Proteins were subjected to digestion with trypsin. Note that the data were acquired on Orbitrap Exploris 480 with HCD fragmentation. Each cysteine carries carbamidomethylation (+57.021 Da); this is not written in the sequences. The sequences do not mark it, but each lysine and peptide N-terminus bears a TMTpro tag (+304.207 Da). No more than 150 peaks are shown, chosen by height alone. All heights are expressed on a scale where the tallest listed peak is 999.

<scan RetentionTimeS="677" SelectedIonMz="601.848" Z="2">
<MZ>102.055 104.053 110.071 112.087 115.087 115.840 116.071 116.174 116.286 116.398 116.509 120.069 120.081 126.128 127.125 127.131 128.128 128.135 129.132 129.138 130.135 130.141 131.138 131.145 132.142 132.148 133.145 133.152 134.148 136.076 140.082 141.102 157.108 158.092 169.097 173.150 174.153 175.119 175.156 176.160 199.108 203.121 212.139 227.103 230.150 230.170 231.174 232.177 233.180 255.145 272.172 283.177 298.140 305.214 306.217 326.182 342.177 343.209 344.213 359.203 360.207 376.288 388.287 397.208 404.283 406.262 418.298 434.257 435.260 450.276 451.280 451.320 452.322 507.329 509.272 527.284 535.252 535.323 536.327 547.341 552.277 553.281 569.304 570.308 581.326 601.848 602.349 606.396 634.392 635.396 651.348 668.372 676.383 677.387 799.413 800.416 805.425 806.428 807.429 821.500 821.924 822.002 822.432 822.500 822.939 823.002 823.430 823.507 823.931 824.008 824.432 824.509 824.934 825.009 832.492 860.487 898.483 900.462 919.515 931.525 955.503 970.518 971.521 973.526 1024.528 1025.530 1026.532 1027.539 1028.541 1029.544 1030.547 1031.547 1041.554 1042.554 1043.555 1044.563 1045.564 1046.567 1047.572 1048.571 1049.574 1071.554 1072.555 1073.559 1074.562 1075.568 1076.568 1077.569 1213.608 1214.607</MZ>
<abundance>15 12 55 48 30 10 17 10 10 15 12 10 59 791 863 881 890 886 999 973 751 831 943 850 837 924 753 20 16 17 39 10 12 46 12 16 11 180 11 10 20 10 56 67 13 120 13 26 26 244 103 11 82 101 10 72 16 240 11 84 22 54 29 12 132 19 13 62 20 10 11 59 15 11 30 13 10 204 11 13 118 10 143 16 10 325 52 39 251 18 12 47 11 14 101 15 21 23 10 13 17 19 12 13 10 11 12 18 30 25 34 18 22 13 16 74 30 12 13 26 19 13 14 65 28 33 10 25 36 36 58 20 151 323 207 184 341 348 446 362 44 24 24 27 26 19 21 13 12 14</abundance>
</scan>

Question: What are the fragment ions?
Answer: 102.055 immonium E; 104.053 immonium M; 112.087 immonium R-NH3; 126.128 tag reporter; 127.125 tag reporter; 127.131 tag reporter; 128.128 tag reporter; 128.135 tag reporter; 129.132 tag reporter; 129.138 tag reporter; 130.135 tag reporter; 130.141 tag reporter; 131.138 tag reporter; 131.145 tag reporter; 132.142 tag reporter; 132.148 tag reporter; 133.145 tag reporter; 133.152 tag reporter; 134.148 tag reporter; 157.108 y(1)-H2O; 158.092 y(1)-NH3; 175.119 y(1); 255.145 y(2)-NH3; 272.172 y(2); 298.140 int PEA; 305.214 whole tag; 306.217 whole tag iso1; 326.182 y(3)-NH3; 343.209 y(3); 344.213 y(3) iso1; 376.288 a(1); 397.208 int VPEA; 404.283 b(1); 507.329 a(2); 535.323 b(2); 536.327 b(2) iso1; 552.277 y(5)-NH3; 553.281 y(5)-NH3 iso1; 569.304 y(5); 570.308 y(5) iso1; 601.848 p²⁺; 602.349 p²⁺ iso1; 606.396 a(3); 634.392 b(3); 635.396 b(3) iso1; 651.348 y(6)-NH3; 668.372 y(6); 799.413 y(7); 800.416 y(7) iso1; 832.492 a(5); 860.487 b(5); 931.525 b(6)

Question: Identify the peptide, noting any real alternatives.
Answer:
  VMVPEAPR | 0.98